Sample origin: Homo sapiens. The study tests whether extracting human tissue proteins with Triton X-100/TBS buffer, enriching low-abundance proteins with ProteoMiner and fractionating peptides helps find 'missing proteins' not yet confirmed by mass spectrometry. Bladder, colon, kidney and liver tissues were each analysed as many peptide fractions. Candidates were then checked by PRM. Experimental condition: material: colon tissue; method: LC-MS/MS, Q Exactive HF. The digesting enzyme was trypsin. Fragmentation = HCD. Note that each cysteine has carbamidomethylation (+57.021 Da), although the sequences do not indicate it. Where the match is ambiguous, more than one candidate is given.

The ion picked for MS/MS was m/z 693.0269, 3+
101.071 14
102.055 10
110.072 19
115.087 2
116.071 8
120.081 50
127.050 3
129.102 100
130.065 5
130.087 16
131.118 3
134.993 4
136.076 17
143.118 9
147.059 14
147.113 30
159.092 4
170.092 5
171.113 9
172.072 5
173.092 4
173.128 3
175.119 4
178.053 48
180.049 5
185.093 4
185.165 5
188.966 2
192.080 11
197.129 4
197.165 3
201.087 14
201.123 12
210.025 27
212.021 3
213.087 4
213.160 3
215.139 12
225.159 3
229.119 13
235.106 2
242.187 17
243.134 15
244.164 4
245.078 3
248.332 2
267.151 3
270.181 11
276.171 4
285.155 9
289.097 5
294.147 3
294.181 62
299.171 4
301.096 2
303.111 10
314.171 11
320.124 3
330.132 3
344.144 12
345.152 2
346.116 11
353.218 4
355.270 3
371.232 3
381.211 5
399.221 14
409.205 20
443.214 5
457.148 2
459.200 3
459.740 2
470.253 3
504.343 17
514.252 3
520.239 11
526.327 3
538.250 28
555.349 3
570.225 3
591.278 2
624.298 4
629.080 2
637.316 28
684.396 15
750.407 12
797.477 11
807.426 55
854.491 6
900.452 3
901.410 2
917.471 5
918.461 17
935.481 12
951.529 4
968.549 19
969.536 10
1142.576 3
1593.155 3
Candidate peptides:
1. (carb)-LKLEAELGNMQGLVEDFK (good)
Chemical formula: C91H149N23O30S; Precursor mass error: +1.3 ppm; Share of listed intensity explained: 64%; From protein: Keratin, type II cytoskeletal 8 (KRT8, P05787); Location: 159-176; Observed mass: 2076.059 Da; Stretches of unproven order: L1-M10
Ions assigned: 101.071 (immonium Q) | 102.055 (immonium E) | 120.081 (immonium F) | 129.102 (a1) | 130.087 (y1-17) | 143.118 (LG-28 internal) | 147.113 (y1) | 171.113 (LG internal) | 172.072 (GN internal) | 173.092 (EA-28 internal) | 185.165 (LV-28 internal) | 201.087 (EA internal) | 201.123 (VE-28 internal) | 213.160 (LV internal) | 215.139 (LE-28 internal) | 229.119 (VE internal) | 242.187 (KL internal) | 243.134 (LE internal) | 245.078 (ED internal) | 270.181 (GLV internal) | 276.171 (y2-18) | 285.155 (LGN internal) | 294.181 (y2) | 299.171 (QGL internal) | 303.111 (GNM internal) | 314.171 (LEA internal) | 330.132 (EAE internal) | 344.144 (VED internal) | 399.221 (GLVE internal) | 409.205 (y3) | 443.214 (LEAE internal) | 459.740 (y8-17^2) | 520.239 (y4-18) | 538.250 (y4) | 637.316 (y5) | 750.407 (y6) | 807.426 (y7) | 917.471 (y8-18) | 918.461 (y8-17) | 935.481 (y8) | 1142.576 (b10)